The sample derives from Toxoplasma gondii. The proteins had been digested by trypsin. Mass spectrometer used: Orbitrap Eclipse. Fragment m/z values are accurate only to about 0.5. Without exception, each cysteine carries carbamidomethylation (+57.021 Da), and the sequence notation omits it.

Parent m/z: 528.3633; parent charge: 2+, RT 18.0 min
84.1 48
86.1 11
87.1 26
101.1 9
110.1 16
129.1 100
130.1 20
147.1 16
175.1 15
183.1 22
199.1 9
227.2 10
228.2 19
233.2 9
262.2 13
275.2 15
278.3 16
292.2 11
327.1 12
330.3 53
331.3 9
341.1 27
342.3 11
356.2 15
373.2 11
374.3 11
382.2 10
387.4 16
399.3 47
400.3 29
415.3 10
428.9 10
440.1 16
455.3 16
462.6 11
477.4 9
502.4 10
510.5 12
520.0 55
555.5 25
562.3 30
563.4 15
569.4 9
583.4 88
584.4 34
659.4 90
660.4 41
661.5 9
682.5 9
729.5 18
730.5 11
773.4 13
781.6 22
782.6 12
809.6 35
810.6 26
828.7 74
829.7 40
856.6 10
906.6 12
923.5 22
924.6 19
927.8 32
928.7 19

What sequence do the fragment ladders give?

Precursor: m/z 528.3633; charge: 2+; neutral mass: 1054.712 Da.

y-ion ladder, read starting at the C-terminus, from H2O plus a proton (19.018):
y1 147.1: +128.1 = K/Q
y2 275.2: +128.1 = K/Q
y ion 729.5: +454.3 = unidentified residues
y ion 828.7: +99.2 = V
y ion 927.8: +99.1 = V
Gap from the last y ion to MH+: 127.9 = K/Q

b ladder as read from the N-terminus, with a proton (1.007) as the base:
b2 228.2: +227.2 = a mass that would fit A + R, or K/Q + V, or L/I + N
b ion 569.4: +341.2 = unidentified residues
b ion 682.5: +113.1 = L/I
b ion 781.6: +99.1 = V
(MH+ - H2O) less the final b ion: 256.1 = a mass that would fit K/Q + K/Q

Given the precursor mass, the b ion at 569.4 and the y ion at 729.5 break bonds that are 242.2 apart: a mass that would fit E + L/I, or K/Q + N

From these steps alone: (K/Q)VV(242.2 Da)LV(K/Q)(K/Q). I and L are not distinguished.

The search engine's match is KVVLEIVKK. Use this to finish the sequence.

242.2 = LE (calculated 242.127)
Calculated mass 1054.711 Da; observed 1054.712 Da.

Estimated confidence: 99%
Fragment assignments: 147.1 y1, 275.2 y2, 729.5 y6, 828.7 y7, 927.8 y8, 228.2 b2, 569.4 b5, 682.5 b6, 781.6 b7, 129.1 y1-H2O, 101.1 a1, 86.1 immonium L/I, 782.6 b7 M+1, 829.7 y7 M+1, 928.7 y8 M+1